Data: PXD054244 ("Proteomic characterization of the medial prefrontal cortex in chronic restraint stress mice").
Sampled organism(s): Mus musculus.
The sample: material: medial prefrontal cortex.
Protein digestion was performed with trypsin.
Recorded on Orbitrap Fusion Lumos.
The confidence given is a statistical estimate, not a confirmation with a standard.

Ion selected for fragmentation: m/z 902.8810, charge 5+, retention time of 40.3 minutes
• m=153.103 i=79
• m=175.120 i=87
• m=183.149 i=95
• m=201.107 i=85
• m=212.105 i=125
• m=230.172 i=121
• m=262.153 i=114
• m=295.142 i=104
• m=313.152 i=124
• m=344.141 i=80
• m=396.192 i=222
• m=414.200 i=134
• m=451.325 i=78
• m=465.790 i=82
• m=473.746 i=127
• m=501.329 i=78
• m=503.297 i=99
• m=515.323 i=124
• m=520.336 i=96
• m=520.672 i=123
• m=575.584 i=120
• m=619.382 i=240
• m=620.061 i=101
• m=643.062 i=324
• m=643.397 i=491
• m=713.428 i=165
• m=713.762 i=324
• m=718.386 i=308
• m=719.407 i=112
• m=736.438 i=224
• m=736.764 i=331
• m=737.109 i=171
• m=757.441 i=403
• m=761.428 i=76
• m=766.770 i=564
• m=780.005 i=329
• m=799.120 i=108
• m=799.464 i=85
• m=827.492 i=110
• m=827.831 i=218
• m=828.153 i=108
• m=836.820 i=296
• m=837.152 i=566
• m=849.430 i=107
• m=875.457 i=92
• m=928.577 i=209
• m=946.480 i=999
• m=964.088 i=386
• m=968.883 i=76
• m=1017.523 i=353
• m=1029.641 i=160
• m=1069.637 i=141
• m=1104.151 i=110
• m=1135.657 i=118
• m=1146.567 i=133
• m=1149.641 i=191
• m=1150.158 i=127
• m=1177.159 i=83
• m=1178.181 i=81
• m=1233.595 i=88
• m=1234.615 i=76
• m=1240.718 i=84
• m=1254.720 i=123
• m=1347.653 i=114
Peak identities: 175.120 y1 +R | 262.153 y2 +S | 503.297 y4 +LQ | 718.386 y6 +SQ | 849.430 y7 +M | 946.480 y8 +P | 473.746 y8^2 | 1017.523 y9 +A | 1146.567 y10 +E | 1233.595 y11 +S | 1347.653 y12 +N | 465.790 b5^2 | 1029.641 b6 +V | 515.323 b6^2 | 780.005 b8^2 +PK(tmtpro) | 520.336 b8^3 | 928.577 b11^2 +PAE | 619.382 b11^3 | 964.088 b12^2 +A | 643.062 b12^3 | 1069.637 b14^2 +PN | 713.428 b14^3 | 1149.641 b15^2 +C(cam) | 766.770 b15^3 | 799.120 b16^3 +P | 1254.720 b17^2 +L | 836.820 b17^3 | 212.105 PN internal | 295.142 PSQ-H2O internal | 313.152 PSQ internal | 414.200 PSQT internal | 520.672 b8^3 isotope | 643.397 b12^3 isotope | 713.762 b14^3 isotope | 837.152 b17^3 isotope
Top hit: (tmtpro)-RVEIQVPK(tmtpro)PAEAPNC(cam)PLPSQTLENSEAPMSQLQSR
Probability correct: 99%
Modifications: a TMTpro tag on the N-terminus, a TMTpro tag on K8 and carbamidomethylation on C15
Precursor mass error: +1.8 ppm
Matched intensity: 68%
Bond coverage: 19 of 34
Measured neutral mass: 4509.369 Da